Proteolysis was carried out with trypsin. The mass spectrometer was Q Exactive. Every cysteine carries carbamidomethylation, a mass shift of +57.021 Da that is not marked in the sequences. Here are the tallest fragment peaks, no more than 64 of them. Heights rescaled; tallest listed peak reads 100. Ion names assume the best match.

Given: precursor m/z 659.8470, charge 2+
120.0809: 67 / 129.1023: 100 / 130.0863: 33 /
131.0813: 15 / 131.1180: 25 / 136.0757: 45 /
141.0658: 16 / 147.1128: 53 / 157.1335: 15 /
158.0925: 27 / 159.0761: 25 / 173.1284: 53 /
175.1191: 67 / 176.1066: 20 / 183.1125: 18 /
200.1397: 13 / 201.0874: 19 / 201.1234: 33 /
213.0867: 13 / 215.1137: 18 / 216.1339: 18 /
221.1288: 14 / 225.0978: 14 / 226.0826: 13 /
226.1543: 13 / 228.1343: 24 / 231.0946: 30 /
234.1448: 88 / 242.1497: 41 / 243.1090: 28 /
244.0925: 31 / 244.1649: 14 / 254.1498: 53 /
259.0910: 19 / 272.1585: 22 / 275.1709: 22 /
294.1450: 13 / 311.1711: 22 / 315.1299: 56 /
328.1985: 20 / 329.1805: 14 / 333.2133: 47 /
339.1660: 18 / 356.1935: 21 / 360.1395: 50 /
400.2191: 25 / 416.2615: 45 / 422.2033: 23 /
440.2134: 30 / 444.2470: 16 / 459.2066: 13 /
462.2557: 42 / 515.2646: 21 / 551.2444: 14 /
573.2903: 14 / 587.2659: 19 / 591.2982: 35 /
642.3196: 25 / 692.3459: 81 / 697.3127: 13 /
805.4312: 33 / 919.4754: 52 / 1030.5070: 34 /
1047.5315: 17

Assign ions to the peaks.
147.1128	y1
234.1448	y2
333.2133	y3
462.2557	y4
591.2982	y5
692.3459	y6
805.4312	y7
919.4754	y8
1047.5315	y9
159.0761	b2
272.1585	b3
400.2191	b4
129.1023	y1-H2O
130.0863	y1-NH3
216.1339	y2-H2O
444.2470	y4-H2O
573.2903	y5-H2O
1030.5070	y9-NH3
515.2646	y9-H2O²⁺
141.0658	b2-H2O
254.1498	b3-H2O
131.0813	a2
244.1649	a3
311.1711	int. SIQ-H2O
329.1805	int. SIQ
356.1935	int. IQN
360.1395	int. TEE
459.2066	int. TEEV

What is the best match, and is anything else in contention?
ASIQNLTEEVSK - very strong

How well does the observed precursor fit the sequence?
Calc. m/z 659.8461, error +1.4 ppm.

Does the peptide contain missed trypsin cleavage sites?
No site was missed.

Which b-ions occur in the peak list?
b2, b3 and b4.